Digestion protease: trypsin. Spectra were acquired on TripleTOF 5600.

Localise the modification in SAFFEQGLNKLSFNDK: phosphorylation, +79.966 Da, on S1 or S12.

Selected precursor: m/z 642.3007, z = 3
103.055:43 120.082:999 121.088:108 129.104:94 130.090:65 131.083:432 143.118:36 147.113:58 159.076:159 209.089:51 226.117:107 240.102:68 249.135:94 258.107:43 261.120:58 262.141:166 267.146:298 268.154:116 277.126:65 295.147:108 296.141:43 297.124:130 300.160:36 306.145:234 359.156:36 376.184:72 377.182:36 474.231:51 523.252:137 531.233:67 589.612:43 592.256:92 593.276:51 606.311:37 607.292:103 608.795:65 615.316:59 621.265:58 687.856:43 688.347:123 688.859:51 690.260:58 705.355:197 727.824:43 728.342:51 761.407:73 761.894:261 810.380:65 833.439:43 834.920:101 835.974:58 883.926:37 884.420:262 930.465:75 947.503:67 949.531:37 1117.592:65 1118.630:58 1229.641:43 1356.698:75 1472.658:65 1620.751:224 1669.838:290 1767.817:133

So it is S12: SAFFEQGLNKLS(ph)FNDK. For b(2)+ at 159.076, b(3)+ at 306.145 and y(13)++ at 810.380, S12 gives a match and placement on S1 gives none.

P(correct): 99%
Fragment assignments: F immonium 120.08, a(2)+ 131.08, b(3)+ 306.15, y(6)-H3PO4+ 705.36, y(2)+ 262.14, b(2)+ 159.08, y(4)+ 523.25, int FF 295.15, y(14)-H3PO4++ 834.92, y(1)-H2O+ 129.10, y(3)+ 376.18, y(8)-H3PO4+ 947.50, y(10)-H3PO4+ 1117.59, y(13)++ 810.38, y(5)+ 690.26, y(1)+ 147.11, y(12)-NH3++ 728.34, y(14)+++ 589.61, int EQ 258.11, y(12)-H3PO4++ 687.86, y(14)++ 883.93, y(3)-NH3+ 359.16